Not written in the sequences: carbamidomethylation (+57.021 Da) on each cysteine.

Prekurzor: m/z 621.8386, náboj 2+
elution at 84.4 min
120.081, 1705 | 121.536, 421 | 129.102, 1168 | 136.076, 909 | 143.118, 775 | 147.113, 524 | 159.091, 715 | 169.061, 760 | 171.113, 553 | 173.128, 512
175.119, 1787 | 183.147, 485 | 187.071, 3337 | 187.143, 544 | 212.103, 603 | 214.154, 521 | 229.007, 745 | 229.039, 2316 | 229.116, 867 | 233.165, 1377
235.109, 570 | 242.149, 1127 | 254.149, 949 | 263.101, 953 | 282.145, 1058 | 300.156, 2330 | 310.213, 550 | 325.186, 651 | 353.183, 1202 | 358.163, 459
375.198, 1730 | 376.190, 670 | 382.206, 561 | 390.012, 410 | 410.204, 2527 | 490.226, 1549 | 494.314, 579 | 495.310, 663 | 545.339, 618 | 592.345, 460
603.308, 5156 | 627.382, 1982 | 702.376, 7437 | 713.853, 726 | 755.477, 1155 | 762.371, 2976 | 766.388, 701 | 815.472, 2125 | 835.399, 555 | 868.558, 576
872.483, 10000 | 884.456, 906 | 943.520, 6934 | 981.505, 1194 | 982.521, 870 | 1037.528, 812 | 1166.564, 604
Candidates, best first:
- EGLAGLVLDAER: confident, 99%
Modified residues: none; Chemical formula: C53H91N15O19; Theoretical neutral mass: 1241.6616 Da; Error: +0.9 ppm; Bond coverage: 8 of 11; Protein: Kinase non-catalytic C-lobe domain-containing protein 1 (KNDC1, Q76NI1); Species: Homo sapiens
Peak labels: GL-CO internal 143.118; b2-H2O 169.061; GL internal 171.113; y1 175.119; b2 187.071; GLA internal 242.149; b3-H2O 282.145; b3 300.156; b4-H2O 353.183; y3 375.198; b5-H2O 410.204; y4 490.226; y5 603.308; y6 702.376; y8 872.483; y9 943.520

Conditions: The sample under study is from Homo sapiens. Sample conditions: material: frontal cortex; clinical group: Alzheimer's disease. Enzymatic digestion was performed using trypsin. Tandem mass spectra were obtained on Orbitrap Eclipse by means of HCD fragmentation.